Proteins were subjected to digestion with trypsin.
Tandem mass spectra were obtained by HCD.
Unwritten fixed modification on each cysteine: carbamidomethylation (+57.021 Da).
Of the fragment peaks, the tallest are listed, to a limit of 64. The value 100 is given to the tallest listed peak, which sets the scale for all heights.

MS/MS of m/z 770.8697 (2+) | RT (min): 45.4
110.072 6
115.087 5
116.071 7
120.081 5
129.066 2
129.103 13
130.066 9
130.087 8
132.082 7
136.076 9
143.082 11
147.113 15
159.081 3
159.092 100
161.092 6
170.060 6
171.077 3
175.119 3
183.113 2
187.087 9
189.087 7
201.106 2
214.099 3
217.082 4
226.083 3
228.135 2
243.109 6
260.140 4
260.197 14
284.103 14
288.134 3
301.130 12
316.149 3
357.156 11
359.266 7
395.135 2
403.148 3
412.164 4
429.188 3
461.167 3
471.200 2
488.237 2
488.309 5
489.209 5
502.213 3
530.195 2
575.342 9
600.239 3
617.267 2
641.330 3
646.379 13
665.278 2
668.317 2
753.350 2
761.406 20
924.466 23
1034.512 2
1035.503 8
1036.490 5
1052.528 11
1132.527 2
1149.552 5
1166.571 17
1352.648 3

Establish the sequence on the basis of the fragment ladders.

Precursor m/z 770.8697 at 2+ works out to 1539.725 Da neutral mass.

y series, C-terminal residue first, counted from water plus a proton (19.018):
y1 147.113: +128.095 = K
y2 260.197: +113.084 = L/I
y3 359.266: +99.069 = V
y4 488.309: +129.043 = E
y5 575.342: +87.033 = S
y6 646.379: +71.037 = A
y7 761.406: +115.027 = D
y8 924.466: +163.060 = Y
y9 1052.528: +128.062 = Q
y10 1166.571: +114.043 = N
y11 1352.648: +186.077 = W
Beyond the last y ion, up to the whole peptide (MH+): 188.08 = a gap (could be S + T, in either order)

With a proton (1.007) as the starting point, the b ladder from the N-terminus reads:
b2 189.087: +188.080 = a gap (could be G + M, or S + T, in either order)
b4 489.209: +300.122 = a gap (could be H + Y, or N + W, in either order)
b5 617.267: +128.058 = Q

Result: [188.080 Da]WNQYDASEVLK, incomplete where a mass is shown. Leu and Ile weigh the same, so both are written L.

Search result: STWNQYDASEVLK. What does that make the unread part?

188.080 Da is ST, whose residues add up to 188.080.
Total: 1539.721 Da calculated, 1539.725 Da from the precursor.

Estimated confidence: very high, 99%
Labelled peaks: 129.103 = y_1-18, 130.087 = y_1-17, 136.076 = Y immonium, 147.113 = y_1, 159.092 = W immonium, 161.092 = a_2, 171.077 = b_2-18, 189.087 = b_2, 217.082 = int SE, 243.109 = int NQ, 260.140 = int TW-28, 260.197 = y_2, 288.134 = int TW, 301.130 = int WN, 316.149 = int SEV, 357.156 = b_3-18, 359.266 = y_3, 403.148 = int DASE, 429.188 = int WNQ, 471.200 = b_4-18, 488.309 = y_4, 489.209 = b_4, 575.342 = y_5, 600.239 = b_5-17, 617.267 = b_5, 646.379 = y_6, 668.317 = y_11-17^2, 761.406 = y_7, 924.466 = y_8, 1034.512 = y_9-18, 1035.503 = y_9-17, 1052.528 = y_9, 1149.552 = y_10-17, 1166.571 = y_10, 1352.648 = y_11